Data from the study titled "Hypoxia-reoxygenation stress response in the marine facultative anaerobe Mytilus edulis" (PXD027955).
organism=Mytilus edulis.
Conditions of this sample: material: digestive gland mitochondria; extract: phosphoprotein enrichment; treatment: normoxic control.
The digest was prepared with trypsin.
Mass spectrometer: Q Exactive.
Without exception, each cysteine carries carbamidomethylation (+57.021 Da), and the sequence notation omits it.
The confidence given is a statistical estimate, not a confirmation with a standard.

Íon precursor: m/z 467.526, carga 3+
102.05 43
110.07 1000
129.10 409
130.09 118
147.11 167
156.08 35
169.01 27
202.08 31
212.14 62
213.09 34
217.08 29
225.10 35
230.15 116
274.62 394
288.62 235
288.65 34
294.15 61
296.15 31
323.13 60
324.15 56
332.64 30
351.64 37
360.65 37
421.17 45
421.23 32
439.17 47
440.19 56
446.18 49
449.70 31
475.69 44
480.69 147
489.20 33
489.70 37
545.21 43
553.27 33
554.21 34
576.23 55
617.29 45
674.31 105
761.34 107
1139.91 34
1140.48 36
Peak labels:
ion	m/z
y1	147.11
y2	294.15
b2	324.15
b3	439.17
b4	576.23
b4++	288.62
b6++	360.65
b8++	446.18
b9++	489.70
b10++	554.21
y1-H2O	129.10
y1-NH3	130.09
y2-CH4SO	230.15
y6-CH4SO	617.29
y6-NH3++	332.64
y7-CH4SO	674.31
y8-CH4SO	761.34
b3-H2O	421.17
b5-H2O++	323.13
b6-H2O++	351.64
b9-H2O++	480.69
b10-H2O++	545.21
a2	296.15
internal NS	202.08
internal SE	217.08
internal HS	225.10
E immonium	102.05
H immonium	110.07
Best match: HWDHSGGNSEM[Oxidation]K
Match probability: 99%
Close rivals: none found
PTMs: oxidation on M11
Molecular formula: C57H81N19O21S
Calculated mass: 1399.5575 Da
Residues whose order the peaks leave open: H1-W2, S5-G6, G7-N8